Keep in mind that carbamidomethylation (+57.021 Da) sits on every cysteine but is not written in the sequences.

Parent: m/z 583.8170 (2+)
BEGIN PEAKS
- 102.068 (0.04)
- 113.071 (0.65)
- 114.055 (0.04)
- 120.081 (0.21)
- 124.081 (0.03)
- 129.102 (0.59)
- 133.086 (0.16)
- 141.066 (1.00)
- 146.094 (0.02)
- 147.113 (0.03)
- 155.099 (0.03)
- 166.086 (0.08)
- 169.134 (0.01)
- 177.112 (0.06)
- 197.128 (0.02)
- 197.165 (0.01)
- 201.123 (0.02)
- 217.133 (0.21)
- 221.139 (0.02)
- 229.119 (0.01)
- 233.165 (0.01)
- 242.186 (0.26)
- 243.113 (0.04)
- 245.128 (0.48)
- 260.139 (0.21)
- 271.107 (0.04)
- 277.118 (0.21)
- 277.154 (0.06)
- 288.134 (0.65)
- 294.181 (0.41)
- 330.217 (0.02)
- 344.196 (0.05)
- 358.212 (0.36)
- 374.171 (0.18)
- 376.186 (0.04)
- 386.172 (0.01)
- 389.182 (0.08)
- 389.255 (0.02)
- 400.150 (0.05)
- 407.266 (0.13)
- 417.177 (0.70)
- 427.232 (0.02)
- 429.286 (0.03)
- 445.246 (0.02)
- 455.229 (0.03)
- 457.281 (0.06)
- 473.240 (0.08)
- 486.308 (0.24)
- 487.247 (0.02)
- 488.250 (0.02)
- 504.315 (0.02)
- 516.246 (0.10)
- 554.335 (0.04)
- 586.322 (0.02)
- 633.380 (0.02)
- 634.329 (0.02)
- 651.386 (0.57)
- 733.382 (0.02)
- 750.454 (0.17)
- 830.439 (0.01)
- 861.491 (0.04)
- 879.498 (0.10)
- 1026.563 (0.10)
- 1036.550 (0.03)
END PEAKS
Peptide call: (+43.01)-PFEVPFLKF (confidence 0.99)
Backbone bonds with an ion: 8 of 8
Protein's organism: Homo sapiens
Neutral mass: 1165.619 Da
Fragment matches: a1 = 113.071, immonium F = 120.081, b1 = 141.066, y1 = 166.086, internal-VP-CO = 169.134, internal-VP = 197.128, internal-EV-CO = 201.123, internal-PF-CO = 217.133, internal-EV = 229.119, internal-LK = 242.186, internal-PF = 245.128, a2 = 260.139, internal-FE = 277.118, y2-NH3 = 277.154, b2 = 288.134, y2 = 294.181, internal-VPF = 344.196, internal-PFL = 358.212, internal-FEV = 376.186, a3 = 389.182, y3-H2O = 389.255, y3 = 407.266, b3 = 417.177, internal-VPFL = 457.281, internal-FEVP = 473.240, internal-PFLK = 486.308, a4 = 488.250, b4 = 516.246, y4 = 554.335, y5 = 651.386, y6 = 750.454, y7-H2O = 861.491, y7 = 879.498, y8 = 1026.563

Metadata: Sample from Homo sapiens. The sample: material: cell line; strain: KURAMOCHI. These are HCD spectra.